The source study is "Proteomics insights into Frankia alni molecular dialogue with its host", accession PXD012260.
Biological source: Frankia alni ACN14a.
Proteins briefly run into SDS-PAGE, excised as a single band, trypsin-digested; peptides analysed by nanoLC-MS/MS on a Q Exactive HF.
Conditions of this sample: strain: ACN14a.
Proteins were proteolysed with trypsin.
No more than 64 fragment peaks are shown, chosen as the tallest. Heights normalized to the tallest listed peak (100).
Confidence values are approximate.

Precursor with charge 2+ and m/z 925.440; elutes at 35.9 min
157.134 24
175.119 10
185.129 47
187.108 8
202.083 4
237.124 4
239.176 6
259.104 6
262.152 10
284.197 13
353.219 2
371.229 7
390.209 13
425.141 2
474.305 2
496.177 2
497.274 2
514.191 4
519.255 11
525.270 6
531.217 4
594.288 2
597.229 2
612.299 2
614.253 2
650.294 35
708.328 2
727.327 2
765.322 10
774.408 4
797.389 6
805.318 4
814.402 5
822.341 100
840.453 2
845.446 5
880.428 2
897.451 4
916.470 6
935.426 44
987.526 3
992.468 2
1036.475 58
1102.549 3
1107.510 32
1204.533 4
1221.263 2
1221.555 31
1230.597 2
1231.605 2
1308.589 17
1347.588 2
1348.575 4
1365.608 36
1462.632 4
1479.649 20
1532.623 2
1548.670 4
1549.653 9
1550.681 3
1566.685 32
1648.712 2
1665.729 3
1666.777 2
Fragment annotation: 822.341 (y7); 1036.475 (y9); 185.129 (b2); 935.426 (y8); 1365.608 (y13); 650.294 (y5); 1566.685 (y15); 1107.510 (y10); 1221.555 (y11); 157.134 (a2); 1479.649 (y14); 1308.589 (y12); 390.209 (y3); 284.197 (b3); 519.255 (y4); 175.119 (y1); 765.322 (y6); 262.152 (y2); 1549.653 (y15-NH3); 187.108 (int VS); 371.229 (b4); 525.270 (b6-NH3); 259.104 (int SNG); 814.402 (b9); 1548.670 (y15-H2O); 897.451 (b10-H2O); 1462.632 (y14-NH3); 1204.533 (y11-NH3); 202.083 (int SN); 805.318 (y7-NH3); 1348.575 (y13-NH3); 1347.588 (y13-H2O); 353.219 (b4-H2O); 612.299 (b7-NH3); 1648.712 (y16-NH3)
Possible sequences:
1. ALVSNGSNATIGDMEQSR, probability 99%
Molecular formula: C73H124N24O30S
Monoisotopic mass: 1848.8636 Da
Share of listed intensity explained: 88%
Backbone bonds with an ion: 16 of 17
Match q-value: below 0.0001
Protein: Uncharacterized protein (FRAAL4357, Q0RHM7)
Residues the ladder does not order: A1-L2